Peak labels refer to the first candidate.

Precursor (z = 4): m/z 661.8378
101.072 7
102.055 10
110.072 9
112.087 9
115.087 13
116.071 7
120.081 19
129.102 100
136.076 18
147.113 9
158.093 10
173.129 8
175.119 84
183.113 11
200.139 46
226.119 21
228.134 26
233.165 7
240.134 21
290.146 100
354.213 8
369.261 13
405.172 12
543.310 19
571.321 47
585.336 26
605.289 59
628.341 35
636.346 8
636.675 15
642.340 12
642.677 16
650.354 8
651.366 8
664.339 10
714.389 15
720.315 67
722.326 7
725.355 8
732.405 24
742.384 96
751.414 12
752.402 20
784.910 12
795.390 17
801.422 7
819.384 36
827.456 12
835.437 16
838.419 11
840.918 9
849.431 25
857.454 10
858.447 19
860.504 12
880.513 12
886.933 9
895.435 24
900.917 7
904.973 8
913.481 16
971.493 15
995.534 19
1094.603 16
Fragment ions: Imm-Q = 101.072, Imm-E = 102.055, Imm-R-17 = 112.087, y1-17 = 158.093, y1 = 175.119, int(NI-28) = 200.139, int(NI) = 228.134, y2 = 290.146, b3 = 369.261, y3 = 405.172, b5 = 571.321, y5 = 605.289, b6 = 628.341, b17^3+ = 642.340, b17^3+ isotope = 642.677, b12^2+ = 664.339, a7 = 714.389, y6 = 720.315, b7-17 = 725.355, b7 = 742.384, b14^2+ = 784.910, y7 = 819.384, y14^2+ = 838.419, b15-17^2+ = 840.918, b15^2+ = 849.431, y15^2+ = 895.435, b16-17^2+ = 904.973, b16^2+ = 913.481
Best hit: RLVSDGNINSDRIQEKVDSIDDR (prob. 99%)
Modified residues: none
Formula: C107H182N36O42
Monoisotopic mass: 2643.3212 Da
Backbone bonds with an ion: 15 of 22
Order taken from the database: R1-V3, S4-D5, S10-R12, I13-Q14, S19-I20

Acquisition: The material is from Homo sapiens. Sample conditions: material: peripheral blood mononuclear cells; treatment: untreated control; extract: nuclear proteins; method: Q Exactive LC-MS/MS. The digesting enzyme was trypsin. The experiment used HCD for fragmentation.